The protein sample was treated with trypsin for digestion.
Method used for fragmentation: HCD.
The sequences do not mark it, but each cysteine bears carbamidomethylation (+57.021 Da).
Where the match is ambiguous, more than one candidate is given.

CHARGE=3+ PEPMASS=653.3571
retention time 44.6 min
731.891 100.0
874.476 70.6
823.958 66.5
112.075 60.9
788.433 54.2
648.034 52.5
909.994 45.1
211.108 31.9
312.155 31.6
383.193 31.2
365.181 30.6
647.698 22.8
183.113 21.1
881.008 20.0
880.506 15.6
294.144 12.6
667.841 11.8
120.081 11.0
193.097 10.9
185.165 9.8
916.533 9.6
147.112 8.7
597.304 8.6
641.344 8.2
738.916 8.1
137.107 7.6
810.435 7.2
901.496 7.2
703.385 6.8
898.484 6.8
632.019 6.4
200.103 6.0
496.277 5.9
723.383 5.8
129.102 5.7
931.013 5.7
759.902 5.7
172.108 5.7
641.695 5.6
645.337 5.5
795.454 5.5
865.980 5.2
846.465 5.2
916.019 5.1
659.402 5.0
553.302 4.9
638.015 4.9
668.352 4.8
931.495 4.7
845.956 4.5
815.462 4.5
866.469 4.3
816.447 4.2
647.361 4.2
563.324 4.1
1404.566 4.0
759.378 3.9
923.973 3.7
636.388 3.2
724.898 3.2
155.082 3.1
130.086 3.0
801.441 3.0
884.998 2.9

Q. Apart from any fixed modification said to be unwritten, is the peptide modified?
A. The answer is yes: acetylation on the N-terminus.

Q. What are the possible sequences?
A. (+42.01)-PATAIGVIGNFTDAERRK, high, 90%

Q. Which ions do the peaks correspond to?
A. 147.112 is y1, 597.304 is y10++, 703.385 is y12++, 731.891 is y13++, 788.433 is y14++, 823.958 is y15++, 874.476 is y16++, 909.994 is y17++, 211.108 is b2, 312.155 is b3, 383.193 is b4, 496.277 is b5, 553.302 is b6, 129.102 is y1-H2O, 130.086 is y1-NH3, 645.337 is y11-NH3++, 723.383 is y13-NH3++, 193.097 is b2-H2O, 294.144 is b3-H2O, 365.181 is b4-H2O, 112.075 is a1, 183.113 is a2, 120.081 is imm. F

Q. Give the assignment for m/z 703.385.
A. The peak at m/z 703.385 is the ion y12++, which here means the last 12 residues (VIGNFTDAERRK), charge 2+.

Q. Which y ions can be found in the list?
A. y1, y10, y12, y13, y14, y15, y16 and y17.

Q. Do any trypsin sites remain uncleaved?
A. 2 missed, following R16 and R17.